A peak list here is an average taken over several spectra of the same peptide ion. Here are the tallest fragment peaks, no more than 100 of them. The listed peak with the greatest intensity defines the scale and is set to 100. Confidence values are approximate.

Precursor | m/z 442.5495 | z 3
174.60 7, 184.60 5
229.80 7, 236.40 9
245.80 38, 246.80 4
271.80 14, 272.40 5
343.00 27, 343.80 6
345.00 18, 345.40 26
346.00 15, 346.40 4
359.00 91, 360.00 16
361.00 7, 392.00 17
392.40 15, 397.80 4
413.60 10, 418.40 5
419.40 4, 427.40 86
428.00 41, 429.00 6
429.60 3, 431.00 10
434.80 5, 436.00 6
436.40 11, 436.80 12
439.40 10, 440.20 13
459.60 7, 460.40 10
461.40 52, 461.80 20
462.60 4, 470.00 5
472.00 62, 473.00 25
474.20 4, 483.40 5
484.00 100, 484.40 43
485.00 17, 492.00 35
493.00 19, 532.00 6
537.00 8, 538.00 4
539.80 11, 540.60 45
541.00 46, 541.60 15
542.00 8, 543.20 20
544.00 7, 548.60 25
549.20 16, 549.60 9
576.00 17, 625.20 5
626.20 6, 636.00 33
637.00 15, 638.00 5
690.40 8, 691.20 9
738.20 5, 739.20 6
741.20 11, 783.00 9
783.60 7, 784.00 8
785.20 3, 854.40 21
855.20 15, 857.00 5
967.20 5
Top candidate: NDAM[Oxidation]MFQLLAR - moderate; or NDAMM[Oxidation]FQLLAR - very weak
These differ only in where the modification sits.
Peaks accounted for (best match): 229.80: b2 | 236.40: y4^2 | 245.80: y2 | 359.00: y3 | 360.00: y3 isotope | 427.40: b7^2 | 436.40: precursor-H2O^3 | 439.40: y7^2 | 472.00: y4 | 473.00: y4 isotope | 484.00: b8^2 | 541.00: b9^2 | 548.60: y9^2 | 576.00: b10^2 | 967.20: b8

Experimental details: The specimen is from Danio rerio. Peptides were fragmented with CID. Fragment m/z values are accurate only to about 0.5.